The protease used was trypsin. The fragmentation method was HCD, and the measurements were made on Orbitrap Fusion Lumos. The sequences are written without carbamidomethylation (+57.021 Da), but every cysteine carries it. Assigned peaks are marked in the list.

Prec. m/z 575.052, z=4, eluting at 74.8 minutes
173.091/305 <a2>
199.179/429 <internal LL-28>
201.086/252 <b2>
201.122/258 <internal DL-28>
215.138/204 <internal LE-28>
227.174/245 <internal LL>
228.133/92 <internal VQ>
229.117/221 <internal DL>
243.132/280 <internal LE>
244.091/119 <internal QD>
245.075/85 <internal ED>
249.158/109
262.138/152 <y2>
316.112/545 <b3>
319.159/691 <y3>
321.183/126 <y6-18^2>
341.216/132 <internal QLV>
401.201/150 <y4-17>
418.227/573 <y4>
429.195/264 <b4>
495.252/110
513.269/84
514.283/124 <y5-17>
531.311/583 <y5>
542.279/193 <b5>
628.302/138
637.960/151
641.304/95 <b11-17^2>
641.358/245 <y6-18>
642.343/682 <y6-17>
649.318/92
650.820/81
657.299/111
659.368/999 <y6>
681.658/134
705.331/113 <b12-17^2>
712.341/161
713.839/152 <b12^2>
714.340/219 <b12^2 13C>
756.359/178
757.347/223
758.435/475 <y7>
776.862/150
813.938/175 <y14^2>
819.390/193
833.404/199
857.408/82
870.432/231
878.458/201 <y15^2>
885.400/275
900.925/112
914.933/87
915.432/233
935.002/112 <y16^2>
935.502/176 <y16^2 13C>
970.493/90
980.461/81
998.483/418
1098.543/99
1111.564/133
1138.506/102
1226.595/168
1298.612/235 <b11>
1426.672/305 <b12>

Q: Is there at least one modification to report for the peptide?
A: No, none to report.

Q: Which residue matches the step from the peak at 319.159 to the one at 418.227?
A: A gap of 99.068 fits valine (V), residue mass 99.068.

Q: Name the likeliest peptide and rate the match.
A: AEDLLEQDRIDQLVQLVGDK
Match confidence: 0.99

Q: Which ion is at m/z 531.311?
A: At m/z 531.311: y5, corresponding to the last 5 residues (LVGDK), charge 1+.